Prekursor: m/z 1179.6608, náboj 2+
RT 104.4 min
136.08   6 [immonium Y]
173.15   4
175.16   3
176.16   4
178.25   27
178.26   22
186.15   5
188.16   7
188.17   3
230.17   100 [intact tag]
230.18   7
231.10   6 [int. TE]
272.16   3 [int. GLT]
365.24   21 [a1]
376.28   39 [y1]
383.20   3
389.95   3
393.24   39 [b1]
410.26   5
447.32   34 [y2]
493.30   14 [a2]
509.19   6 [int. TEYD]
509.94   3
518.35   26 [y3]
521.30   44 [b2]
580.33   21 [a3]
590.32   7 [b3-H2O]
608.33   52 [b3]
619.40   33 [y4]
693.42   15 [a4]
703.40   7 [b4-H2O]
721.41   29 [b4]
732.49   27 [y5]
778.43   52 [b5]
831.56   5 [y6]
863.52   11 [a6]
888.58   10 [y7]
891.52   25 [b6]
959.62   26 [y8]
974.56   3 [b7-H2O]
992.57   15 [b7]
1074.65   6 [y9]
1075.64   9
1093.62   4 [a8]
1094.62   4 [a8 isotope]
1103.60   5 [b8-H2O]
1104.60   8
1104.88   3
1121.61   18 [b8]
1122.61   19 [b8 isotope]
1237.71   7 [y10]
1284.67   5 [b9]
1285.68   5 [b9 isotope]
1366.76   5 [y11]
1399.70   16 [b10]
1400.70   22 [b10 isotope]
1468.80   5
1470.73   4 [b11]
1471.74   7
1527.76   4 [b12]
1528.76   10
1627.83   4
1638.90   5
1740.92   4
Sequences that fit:
1. [TMT6plex]-YQSLGLTEYDAGVLTAAK[TMT6plex] (0.99)
Monoisotopic mass: 2357.2884 Da
Backbone bonds with an ion: 17 of 17
Taxon: Desulfitobacterium hafniense
Precursor neutral mass: 2357.307 Da
Residues whose order the peaks leave open: none

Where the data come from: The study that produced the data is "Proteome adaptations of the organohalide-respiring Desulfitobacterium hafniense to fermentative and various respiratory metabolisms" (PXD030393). The sample was obtained from Desulfitobacterium hafniense DCB-2. Recorded for this sample: strain: DCB-2; material: cells; extract: OFF-Gel peptide fraction; fraction: 02. Proteins were proteolysed with trypsin. The mass spectrometer used was Orbitrap Fusion Lumos, with HCD as the fragmentation method.